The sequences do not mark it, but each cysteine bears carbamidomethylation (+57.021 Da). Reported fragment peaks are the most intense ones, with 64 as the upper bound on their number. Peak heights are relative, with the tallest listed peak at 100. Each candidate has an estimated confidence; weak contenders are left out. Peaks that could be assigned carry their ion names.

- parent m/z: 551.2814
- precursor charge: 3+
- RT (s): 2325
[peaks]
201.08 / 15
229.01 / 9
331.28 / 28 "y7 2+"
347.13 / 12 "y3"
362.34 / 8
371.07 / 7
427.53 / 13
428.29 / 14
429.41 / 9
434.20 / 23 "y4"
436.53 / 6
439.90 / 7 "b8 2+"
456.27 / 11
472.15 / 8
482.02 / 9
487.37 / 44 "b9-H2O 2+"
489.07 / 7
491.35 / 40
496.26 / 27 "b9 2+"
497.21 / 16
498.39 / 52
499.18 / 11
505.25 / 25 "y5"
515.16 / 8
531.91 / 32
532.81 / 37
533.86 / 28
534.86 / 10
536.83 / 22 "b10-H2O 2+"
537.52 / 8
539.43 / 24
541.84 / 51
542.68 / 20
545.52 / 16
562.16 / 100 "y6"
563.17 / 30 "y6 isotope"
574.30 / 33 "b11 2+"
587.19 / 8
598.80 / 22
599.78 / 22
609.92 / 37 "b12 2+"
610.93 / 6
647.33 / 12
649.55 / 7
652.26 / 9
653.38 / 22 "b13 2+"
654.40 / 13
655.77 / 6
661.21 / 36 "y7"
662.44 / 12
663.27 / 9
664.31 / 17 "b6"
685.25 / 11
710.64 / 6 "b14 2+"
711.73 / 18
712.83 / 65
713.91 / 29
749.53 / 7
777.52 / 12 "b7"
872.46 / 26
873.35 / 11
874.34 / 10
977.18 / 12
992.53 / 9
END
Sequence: EKGGYEITIVGASDGR
Probability correct: 99%
Modifications: none
Chemical formula: C70H114N20O26
Calculated monoisotopic mass: 1650.8213 Da
Error: +0.6 ppm
Intensity explained: 38%
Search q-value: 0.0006
Order not fixed by the main ion series: E1-E6, G15-R16

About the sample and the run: The sample was digested using trypsin. The data were collected using CID fragmentation. MS2 resolution: low (0.5 m/z tolerance).